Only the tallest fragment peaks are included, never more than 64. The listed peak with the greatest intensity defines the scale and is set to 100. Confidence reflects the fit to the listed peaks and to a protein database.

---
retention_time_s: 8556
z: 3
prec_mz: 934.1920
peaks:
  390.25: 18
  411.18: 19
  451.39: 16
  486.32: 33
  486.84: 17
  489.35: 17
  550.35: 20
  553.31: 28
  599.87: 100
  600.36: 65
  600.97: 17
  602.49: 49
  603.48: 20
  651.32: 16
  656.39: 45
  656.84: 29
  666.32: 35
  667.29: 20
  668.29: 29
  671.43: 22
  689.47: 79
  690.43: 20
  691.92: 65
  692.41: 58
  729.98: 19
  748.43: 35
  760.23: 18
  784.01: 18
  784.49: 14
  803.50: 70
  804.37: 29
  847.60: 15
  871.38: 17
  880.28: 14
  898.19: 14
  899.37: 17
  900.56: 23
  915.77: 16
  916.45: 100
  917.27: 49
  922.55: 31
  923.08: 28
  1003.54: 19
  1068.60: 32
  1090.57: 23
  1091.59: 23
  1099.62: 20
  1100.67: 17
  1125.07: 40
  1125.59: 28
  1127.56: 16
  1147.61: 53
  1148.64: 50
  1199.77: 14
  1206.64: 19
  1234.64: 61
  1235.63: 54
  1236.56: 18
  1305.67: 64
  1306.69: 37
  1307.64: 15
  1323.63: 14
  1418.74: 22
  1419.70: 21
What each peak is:
390.25,y_3
553.31,y_4
666.32,y_5
803.50,y_6
916.45,y_7
1003.54,y_8
1090.57,y_9
1147.61,y_10
1234.64,y_11
1305.67,y_12
1418.74,y_13
915.77,y_17²⁺
489.35,b_2
602.49,b_3
689.47,b_4
900.56,b_6
1099.62,b_8
748.43,b_12²⁺
784.01,b_13²⁺
1068.60,b_19²⁺
1125.07,b_20²⁺
1206.64,b_21²⁺
671.43,b_4-H2O
603.48,b_3 iso1
667.29,y_5 iso1
690.43,b_4 iso1
804.37,y_6 iso1
917.27,y_7 iso1
1100.67,b_8 iso1
1235.63,y_11 iso1
1306.69,y_12 iso1
1419.70,y_13 iso1
Interpretation: (tmtpro)-LALSPNAQVLALASGSSIHLYNTR
Assignment confidence: confident, 99%
Also possible: nothing close
Elemental formula: C118[13C]7H207N33[15N]2O37
Precursor error: -0.9 ppm
Intensity explained: 56%
Protein match: Transducin beta-like protein 2 (TBL2, Q9Y4P3)
Position in protein: 337-360
Observed mass: 2799.554 Da

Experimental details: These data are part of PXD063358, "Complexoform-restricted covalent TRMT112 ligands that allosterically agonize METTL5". Origin (species): Homo sapiens. The sample: strain: Ramos; material: cells; extract: streptavidin enrichment of probe-labelled proteins (protein-directed ABPP); method: TMT multiplex, MS3, Orbitrap; multiplexed conditions: DMSO or competitors FWG-1A, FWG-1B, FWG-2A, FWG-2B (50 µM, 3 h) followed by alkyne probes FWG-3A, FWG-3B, FWG-4A, FWG-4B (10 µM, 1 h); fraction: 03. Proteolysis was carried out with trypsin. Fragmentation: CID. MS2 resolution: low (0.5 m/z tolerance).